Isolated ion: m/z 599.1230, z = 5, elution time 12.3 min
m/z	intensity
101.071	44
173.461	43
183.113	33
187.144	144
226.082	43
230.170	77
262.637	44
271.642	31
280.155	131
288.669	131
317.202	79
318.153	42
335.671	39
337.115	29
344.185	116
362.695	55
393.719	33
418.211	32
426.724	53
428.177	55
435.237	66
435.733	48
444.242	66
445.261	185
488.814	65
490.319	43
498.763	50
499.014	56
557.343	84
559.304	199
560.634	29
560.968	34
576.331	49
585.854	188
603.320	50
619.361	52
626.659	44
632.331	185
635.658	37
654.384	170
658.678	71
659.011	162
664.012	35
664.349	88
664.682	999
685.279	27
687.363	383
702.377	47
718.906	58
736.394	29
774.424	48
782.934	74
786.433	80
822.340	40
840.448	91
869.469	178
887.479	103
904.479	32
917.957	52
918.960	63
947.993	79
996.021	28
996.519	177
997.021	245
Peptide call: [+229.1629]-SQNQVTIPSQDQEHGHK[+229.1629]ENK[+229.1629] - 99%
Monoisotopic mass: 2990.5778 Da
Error: +0.3 ppm
Matched intensity: 68%
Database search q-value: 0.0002
Order not fixed by the main ion series: N19-K20
Marked peaks: 490.319 -> y2; 619.361 -> y3; 488.814 -> y4 2+; 557.343 -> y5 2+; 585.854 -> y6 2+; 654.384 -> y7 2+; 718.906 -> y8 2+; 782.934 -> y9 2+; 840.448 -> y10 2+; 560.634 -> y10 3+; 904.479 -> y11 2+; 603.320 -> y11 3+; 947.993 -> y12 2+; 632.331 -> y12 3+; 996.519 -> y13 2+; 664.682 -> y13 3+; 702.377 -> y14 3+; 317.202 -> b1; 445.261 -> b2; 559.304 -> b3; 687.363 -> b4; 786.433 -> b5; 887.479 -> b6; 774.424 -> y9-NH3 2+; 869.469 -> b6-H2O; 428.177 -> internal-PSQD; 685.279 -> internal-PSQDQE; 101.071 -> immonium Q; 230.170 -> cleaved tag; 560.968 -> y10 3+ isotope; 997.021 -> y13 2+ isotope

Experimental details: The biological material was derived from Homo sapiens. The sample: material: sperm from semen; clinical group: normal. Cleaved with trypsin. MS/MS on Orbitrap Fusion, fragmentation by HCD.